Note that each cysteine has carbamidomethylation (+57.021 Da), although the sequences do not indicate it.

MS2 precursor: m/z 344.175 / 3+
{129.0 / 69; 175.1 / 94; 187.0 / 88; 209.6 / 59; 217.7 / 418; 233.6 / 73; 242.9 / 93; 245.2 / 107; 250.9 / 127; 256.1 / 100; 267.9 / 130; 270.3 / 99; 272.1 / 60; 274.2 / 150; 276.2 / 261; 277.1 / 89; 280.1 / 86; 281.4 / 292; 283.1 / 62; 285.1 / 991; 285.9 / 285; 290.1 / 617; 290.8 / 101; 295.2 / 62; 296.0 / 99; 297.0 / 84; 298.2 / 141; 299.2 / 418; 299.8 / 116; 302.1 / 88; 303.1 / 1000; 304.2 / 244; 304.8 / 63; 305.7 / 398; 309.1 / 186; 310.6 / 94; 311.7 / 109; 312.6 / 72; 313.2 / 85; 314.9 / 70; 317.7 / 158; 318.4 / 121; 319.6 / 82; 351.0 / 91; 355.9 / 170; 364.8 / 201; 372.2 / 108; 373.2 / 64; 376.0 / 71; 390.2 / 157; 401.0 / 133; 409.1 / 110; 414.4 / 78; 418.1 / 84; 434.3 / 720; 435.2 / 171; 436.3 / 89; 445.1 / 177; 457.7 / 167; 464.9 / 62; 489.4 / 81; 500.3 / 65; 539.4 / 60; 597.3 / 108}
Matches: {"GTHTSLMQR": 0.99}
Elemental formula: C41H71N15O14S
Monoisotopic mass: 1029.5026 Da
Matched intensity: 47%
Cleavages seen: 6 of 8
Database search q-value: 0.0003
Protein match: E3 ubiquitin-protein ligase UBR5 (UBR5, O95071)
Residues whose order the peaks leave open: G1-H3
Marked peaks: 175.1: y1, 217.7: y3++, 242.9: b5++, 274.2: y4++, 285.1: y2-H2O, 290.1: b6-H2O++, 296.0: b3, 299.2: b6++, 303.1: y2, 317.7: y5++, 364.8: b7++, 434.3: y3, 435.2: y3 isotope, 597.3: b6

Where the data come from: The sample was obtained from Homo sapiens. Conditions of this sample: strain: 38HK (HPV38 E6/E7-transformed keratinocytes); material: nuclear protein extract; extract: tandem affinity purification (IgG then calmodulin). Protein digestion was performed with trypsin. Instrument = LTQ Orbitrap Elite; fragmentation = CID. Low-resolution MS/MS; allow 0.5 m/z on fragment masses.